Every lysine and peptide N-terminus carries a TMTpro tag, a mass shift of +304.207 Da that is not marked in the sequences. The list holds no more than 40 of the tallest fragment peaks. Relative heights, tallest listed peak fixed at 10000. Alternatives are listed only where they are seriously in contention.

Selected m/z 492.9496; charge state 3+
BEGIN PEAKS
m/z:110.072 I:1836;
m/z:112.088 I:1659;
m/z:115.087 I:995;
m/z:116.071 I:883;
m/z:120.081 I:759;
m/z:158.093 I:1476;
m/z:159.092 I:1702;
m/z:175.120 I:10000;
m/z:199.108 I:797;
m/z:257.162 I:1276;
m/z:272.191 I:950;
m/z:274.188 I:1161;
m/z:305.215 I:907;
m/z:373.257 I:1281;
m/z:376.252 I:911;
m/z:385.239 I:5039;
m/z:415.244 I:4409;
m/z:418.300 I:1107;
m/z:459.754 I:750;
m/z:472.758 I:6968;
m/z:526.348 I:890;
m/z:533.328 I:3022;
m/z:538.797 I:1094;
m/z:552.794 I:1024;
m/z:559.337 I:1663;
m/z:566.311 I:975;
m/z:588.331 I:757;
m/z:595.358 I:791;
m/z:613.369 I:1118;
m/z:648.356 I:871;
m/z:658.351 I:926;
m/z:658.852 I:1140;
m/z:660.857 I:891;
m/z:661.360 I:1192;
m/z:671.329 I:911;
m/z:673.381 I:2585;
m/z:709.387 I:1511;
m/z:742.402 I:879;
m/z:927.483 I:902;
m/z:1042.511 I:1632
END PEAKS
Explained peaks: 175.120 (y1 +R), 274.188 (y2 +V), 373.257 (y3 +V), 559.337 (y4 +W), 673.381 (y5 +N), 415.244 (y6++ +R), 472.758 (y7++ +D), 418.300 (b1 +L), 533.328 (b2 +D), 648.356 (b3 +D), 459.754 (b5++ +RN), 552.794 (b6++ +W), 158.093 (y1-NH3), 257.162 (y2-NH3), 927.483 (y7-NH3), 1042.511 (y8-NH3), 112.088 (imm. R-NH3), 159.092 (imm. W), 305.215 (whole tag)
Proposed peptides:
#1 LDDRNWVVR, 0.99
Mods: only the fixed ones | Chemical formula: C59[13C]7H106N18[15N]2O18 | Matched intensity: 64% | Protein match: Polynucleotide 5'-hydroxyl-kinase NOL9 (Nol9, Q3TZX8) | Protein positions: 224-232 | Precursor neutral mass: 1475.827 Da | Order not shown by the fragments: none

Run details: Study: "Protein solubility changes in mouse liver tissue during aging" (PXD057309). Derived from Mus musculus. The study examines how protein solubility changes in mouse liver with age, profiling soluble and insoluble (insolubilome) protein fractions. Liver tissue fractions from mice of different ages were TMT 18-plex labelled, pooled and fractionated, so each run holds all conditions. The sample: run type: fraction series; material: liver; fraction: 40. Proteins were cut into peptides with trypsin. The instrument in this experiment was Orbitrap Exploris 480; ions were fragmented by HCD.